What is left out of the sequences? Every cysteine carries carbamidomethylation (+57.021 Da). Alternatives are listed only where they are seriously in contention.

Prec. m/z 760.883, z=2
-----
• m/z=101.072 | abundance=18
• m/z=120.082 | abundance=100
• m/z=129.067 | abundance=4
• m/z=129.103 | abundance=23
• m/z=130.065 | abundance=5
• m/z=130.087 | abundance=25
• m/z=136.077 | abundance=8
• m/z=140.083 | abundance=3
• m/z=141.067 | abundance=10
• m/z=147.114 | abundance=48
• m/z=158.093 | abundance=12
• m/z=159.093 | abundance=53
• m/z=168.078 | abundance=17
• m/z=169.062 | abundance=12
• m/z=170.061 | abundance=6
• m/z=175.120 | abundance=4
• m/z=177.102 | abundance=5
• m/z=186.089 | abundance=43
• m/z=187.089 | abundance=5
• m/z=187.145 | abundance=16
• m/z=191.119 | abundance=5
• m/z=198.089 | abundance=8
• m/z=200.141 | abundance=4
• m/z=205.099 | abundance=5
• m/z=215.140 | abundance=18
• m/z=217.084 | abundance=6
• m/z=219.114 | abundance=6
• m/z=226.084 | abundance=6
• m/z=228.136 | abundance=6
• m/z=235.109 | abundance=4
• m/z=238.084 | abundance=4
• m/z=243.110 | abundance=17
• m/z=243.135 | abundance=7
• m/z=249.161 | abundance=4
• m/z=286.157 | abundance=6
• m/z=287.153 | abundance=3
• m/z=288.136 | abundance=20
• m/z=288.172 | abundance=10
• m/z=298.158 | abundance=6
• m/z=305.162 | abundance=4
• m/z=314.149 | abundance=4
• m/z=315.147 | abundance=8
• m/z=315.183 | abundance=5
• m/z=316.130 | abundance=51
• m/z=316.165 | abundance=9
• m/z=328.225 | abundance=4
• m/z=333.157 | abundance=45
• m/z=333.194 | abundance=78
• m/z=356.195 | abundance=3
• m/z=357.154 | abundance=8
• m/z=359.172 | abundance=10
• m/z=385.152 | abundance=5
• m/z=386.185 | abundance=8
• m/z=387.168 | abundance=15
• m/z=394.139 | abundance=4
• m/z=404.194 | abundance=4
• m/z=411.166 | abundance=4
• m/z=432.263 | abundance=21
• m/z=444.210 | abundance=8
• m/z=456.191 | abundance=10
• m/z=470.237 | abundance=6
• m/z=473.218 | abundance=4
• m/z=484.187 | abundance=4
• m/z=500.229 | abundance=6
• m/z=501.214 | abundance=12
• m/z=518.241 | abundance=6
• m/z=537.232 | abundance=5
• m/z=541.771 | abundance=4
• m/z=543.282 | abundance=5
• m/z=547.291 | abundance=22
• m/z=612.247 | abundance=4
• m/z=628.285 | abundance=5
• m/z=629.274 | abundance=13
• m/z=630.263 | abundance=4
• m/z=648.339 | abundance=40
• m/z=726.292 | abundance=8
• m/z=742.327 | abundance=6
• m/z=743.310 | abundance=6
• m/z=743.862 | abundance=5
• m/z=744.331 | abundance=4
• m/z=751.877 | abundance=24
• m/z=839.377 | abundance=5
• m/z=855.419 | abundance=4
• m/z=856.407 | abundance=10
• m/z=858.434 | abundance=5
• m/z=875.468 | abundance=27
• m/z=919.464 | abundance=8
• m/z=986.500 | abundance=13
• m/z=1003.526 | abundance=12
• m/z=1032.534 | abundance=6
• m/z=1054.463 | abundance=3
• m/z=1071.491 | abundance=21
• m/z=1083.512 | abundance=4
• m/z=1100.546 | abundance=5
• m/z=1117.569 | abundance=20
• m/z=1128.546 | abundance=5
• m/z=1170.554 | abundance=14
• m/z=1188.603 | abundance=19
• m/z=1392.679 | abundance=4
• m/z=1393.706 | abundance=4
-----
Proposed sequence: QGFANQNITDVWK, probability 99%
Modified residues: none; Elemental formula: C68H101N19O21; Share of listed intensity explained: 81%; Backbone bonds with an ion: 10 of 12; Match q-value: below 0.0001; Neutral mass: 1519.751 Da; Residues whose order the peaks leave open: Q1-G2, N7-I8
Marked peaks: 101.07 is a(1)+, 120.08 is imm(F), 129.10 is y(1)-H2O+, 130.09 is y(1)-NH3+, 147.11 is y(1)+, 158.09 is a(2)+, 159.09 is imm(W), 168.08 is b(2)-H2O+, 169.06 is b(2)-NH3+, 177.10 is int GF-CO, 186.09 is b(2)+, 187.15 is int IT-CO, 191.12 is int FA-CO, 200.14 is int NI-CO, 205.10 is int GF, 215.14 is int IT, 217.08 is int TD, 219.11 is int FA, 228.14 is int NI, 243.11 is int NQ, 286.16 is int VW, 305.16 is a(3)+, 314.15 is int ANQ, 315.15 is b(3)-H2O+, 315.18 is y(2)-H2O+, 316.13 is b(3)-NH3+, 316.17 is y(2)-NH3+, 333.16 is b(3)+, 333.19 is y(2)+, 356.20 is int QNI, 357.15 is int NQN, 386.19 is b(4)-H2O+, 387.17 is b(4)-NH3+, 404.19 is b(4)+, 432.26 is y(3)+, 444.21 is int NITD, 470.24 is int NQNI, 500.23 is b(5)-H2O+, 501.21 is b(5)-NH3+, 518.24 is b(5)+, 547.29 is y(4)+, 628.29 is b(6)-H2O+, 629.27 is b(6)-NH3+, 648.34 is y(5)+, 742.33 is b(7)-H2O+, 743.31 is b(7)-NH3+, 751.88 is precursor-H2O++, 855.42 is b(8)-H2O+, 856.41 is b(8)-NH3+, 858.43 is y(7)-NH3+, 875.47 is y(7)+, 986.50 is y(8)-NH3+, 1003.53 is y(8)+, 1071.49 is b(10)-H2O+, 1100.55 is y(9)-NH3+, 1117.57 is y(9)+, 1170.55 is b(11)-H2O+, 1188.60 is y(10)+

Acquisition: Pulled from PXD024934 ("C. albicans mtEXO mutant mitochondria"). The sample was sourced from Candida albicans. Conditions of this sample: material: isolated mitochondria; extract: FASP trypsin digest. Peptides were generated by digestion with trypsin. Fragmentation: HCD; instrument: LTQ Orbitrap Elite.